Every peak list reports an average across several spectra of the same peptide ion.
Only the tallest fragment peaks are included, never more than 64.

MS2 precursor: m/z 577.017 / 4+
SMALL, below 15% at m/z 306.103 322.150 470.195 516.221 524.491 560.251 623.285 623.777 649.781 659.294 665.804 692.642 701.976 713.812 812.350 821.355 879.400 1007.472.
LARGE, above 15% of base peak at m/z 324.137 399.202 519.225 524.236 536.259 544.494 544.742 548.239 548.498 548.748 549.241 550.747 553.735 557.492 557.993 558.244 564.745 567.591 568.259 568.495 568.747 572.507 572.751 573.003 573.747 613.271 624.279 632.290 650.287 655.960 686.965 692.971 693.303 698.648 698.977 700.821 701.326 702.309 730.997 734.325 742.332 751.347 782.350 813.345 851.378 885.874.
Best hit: NPQQHHYHQQQQSQHSHR, probability 99%
Mods: none
Monoisotopic mass: 2304.0394 Da
Intensity explained: 54%
Fragment matches:
  399.202 y3
  536.259 y4
  751.347 y6
  879.400 y7
  1007.472 y8
  568.259 y9++
  632.290 y10++
  700.821 y11++
  782.350 y12++
  567.591 y13+++
  613.271 y14+++
  655.960 y15+++
  698.648 y16+++
  524.236 y16++++
  730.997 y17+++
  548.498 y17++++
  742.332 b6
  649.781 b10++
  713.812 b11++
  821.355 b13++
  519.225 y4-NH3
  734.325 y6-NH3
  623.285 y10-H2O++
  623.777 y10-NH3++
  322.150 b3-H2O
  812.350 b13-H2O++
  572.507 precursor-H2O++++
  572.751 precursor-NH3++++
  524.491 y16++++ iso1
  548.748 y17++++ iso1
  573.003 precursor-NH3++++ iso1
  698.977 y16+++ iso1
  701.326 y11++ iso1

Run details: Species of origin: Zea mays. The fragmentation method was CID.